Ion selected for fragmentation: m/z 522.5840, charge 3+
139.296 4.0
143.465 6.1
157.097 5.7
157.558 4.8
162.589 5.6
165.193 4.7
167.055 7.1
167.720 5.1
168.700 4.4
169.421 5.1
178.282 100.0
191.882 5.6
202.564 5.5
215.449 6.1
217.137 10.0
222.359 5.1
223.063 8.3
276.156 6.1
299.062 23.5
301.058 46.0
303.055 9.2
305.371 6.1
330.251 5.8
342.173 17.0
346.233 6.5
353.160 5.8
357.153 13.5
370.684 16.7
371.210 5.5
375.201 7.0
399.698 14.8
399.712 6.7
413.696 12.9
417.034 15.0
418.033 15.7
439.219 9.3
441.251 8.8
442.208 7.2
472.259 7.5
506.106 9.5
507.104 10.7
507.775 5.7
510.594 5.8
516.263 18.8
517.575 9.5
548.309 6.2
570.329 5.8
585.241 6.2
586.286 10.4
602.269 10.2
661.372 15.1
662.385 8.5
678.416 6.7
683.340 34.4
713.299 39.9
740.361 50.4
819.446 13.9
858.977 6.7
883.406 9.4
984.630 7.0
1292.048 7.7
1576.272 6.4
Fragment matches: 740.36: y6; 713.30: b6; 683.34: y5; 342.17: y5(2+); 370.68: y6(2+); 357.15: b6(2+); 413.70: b7(2+); 586.29: y4; 883.41: b8; 439.22: y3; 442.21: b8(2+); 585.24: b5; 276.16: y2
Peptide call: AFHNDQLGPFYEK [99%]
Mods: none | Formula: C73H100N18O21 | Precursor error: -0.6 ppm | Cleavages seen: 7 of 12 | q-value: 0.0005 | Protein: Ornithine aminotransferase (rocD, P38021) | Taxon: Bacillus subtilis | Order taken from the database: A1-D5, E12-K13

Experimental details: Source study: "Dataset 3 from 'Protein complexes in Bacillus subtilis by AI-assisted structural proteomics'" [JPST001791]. This sample is of Bacillus subtilis subsp. subtilis str. 168 origin. Cells crosslinked in suspension with DSSO, lysed; soluble proteome fractionated by protein SEC into pools; tryptic digestion; crosslinked peptides enriched by SCX and separated by peptide SEC; Orbitrap Fusion Lumos or Q Exactive HF LC-MS/MS. Experimental condition: strain: 168; material: cells, soluble proteome; treatment: in-cell crosslinking with DSSO; extract: crosslinked peptides enriched by cation exchange and size exclusion chromatography. The digesting enzyme was trypsin. Instrument used: Orbitrap Fusion Lumos.